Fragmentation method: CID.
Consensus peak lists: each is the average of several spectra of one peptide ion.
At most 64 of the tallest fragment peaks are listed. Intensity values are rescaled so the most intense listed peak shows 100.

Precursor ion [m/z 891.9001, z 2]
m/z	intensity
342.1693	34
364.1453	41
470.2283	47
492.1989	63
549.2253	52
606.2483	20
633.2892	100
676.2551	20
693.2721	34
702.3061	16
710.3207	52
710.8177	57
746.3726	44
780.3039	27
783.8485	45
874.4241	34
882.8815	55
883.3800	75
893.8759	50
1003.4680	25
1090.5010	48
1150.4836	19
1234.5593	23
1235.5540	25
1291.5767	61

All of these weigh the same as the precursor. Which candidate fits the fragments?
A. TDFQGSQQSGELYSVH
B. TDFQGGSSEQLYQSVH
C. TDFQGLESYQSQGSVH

The peptide is TDFQGGSSEQLYQSVH (B). Matched b and y ion counts: 8 for A, 18 for B and 8 for C.

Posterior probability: 99%
Peaks accounted for: 342.17 (y3), 364.15 (b3), 470.23 (y4), 492.20 (b4), 549.23 (b5), 606.25 (b6), 633.29 (y5), 676.26 (b7-NH3), 693.27 (b7), 710.32 (y13^2), 710.82 (y13^2 13C), 746.37 (y6), 780.30 (b8), 783.85 (y14^2), 874.42 (y7), 882.88 (prec-H2O^2), 883.38 (prec-NH3^2), 1003.47 (y8), 1090.50 (y9), 1150.48 (b11), 1234.56 (y11), 1235.55 (y11 13C), 1291.58 (y12)